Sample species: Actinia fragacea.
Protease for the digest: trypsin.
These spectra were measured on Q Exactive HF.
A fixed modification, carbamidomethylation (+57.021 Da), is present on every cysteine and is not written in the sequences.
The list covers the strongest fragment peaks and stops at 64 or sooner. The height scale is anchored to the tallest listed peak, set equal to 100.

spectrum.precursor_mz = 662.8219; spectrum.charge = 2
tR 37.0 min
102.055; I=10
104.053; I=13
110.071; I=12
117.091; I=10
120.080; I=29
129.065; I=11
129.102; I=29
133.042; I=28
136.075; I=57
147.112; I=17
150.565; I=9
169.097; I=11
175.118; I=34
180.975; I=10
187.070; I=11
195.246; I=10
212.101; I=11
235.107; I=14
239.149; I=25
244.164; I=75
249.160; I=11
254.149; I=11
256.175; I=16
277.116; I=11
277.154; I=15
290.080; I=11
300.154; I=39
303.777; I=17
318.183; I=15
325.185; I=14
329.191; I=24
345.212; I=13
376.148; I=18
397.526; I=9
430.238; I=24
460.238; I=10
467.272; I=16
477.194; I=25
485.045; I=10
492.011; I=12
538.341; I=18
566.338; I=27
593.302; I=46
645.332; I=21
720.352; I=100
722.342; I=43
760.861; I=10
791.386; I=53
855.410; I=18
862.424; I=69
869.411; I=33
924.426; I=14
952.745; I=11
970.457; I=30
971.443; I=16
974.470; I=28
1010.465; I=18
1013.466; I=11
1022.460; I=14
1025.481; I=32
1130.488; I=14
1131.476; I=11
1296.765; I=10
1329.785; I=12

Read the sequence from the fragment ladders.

The precursor ion at m/z 662.8219 carries charge 2+, so its neutral mass is 1323.629 Da.

We read the y series from the C-terminus, starting from water plus a proton (19.018):
y1 147.112: +128.094 = K
y2 244.164: +97.052 = P
y3 345.212: +101.048 = T
y4 460.238: +115.026 = D
y6 720.352: +260.114 = maybe L/I + M(+15.99), or P + Y; order not shown
y7 791.386: +71.034 = A
y8 862.424: +71.038 = A
y9 1025.481: +163.057 = Y
Subtracting the last y ion from MH+: 299.16 = maybe L/I + W; order not shown

b series, reading in from the N-terminus, initial value a proton (1.007):
b 187.070: +186.063 = maybe W, or A + D, or E + G; order not shown
b 300.154: +113.084 = L/I

The steps fix [186.063]LYAA[260.114]DTPK, where a mass stands for residues that they leave open. L stands for leucine or isoleucine, which have the same mass.

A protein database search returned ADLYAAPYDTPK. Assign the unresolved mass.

- AD: calculated 186.064, observed 186.063
- PY: calculated 260.116, observed 260.114
The whole peptide comes to 1323.635 Da, against 1323.629 measured.

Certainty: 0.99
Matched peaks:
ion	m/z
y6	720.352
y2	244.164
y8	862.424
imm(Y)	136.075
y7	791.386
b3	300.154
y9	1025.481
y1-H2O	129.102
int(PYDT)	477.194
int(PYD)	376.148
y1	147.112
y3	345.212
b2	187.070
y4	460.238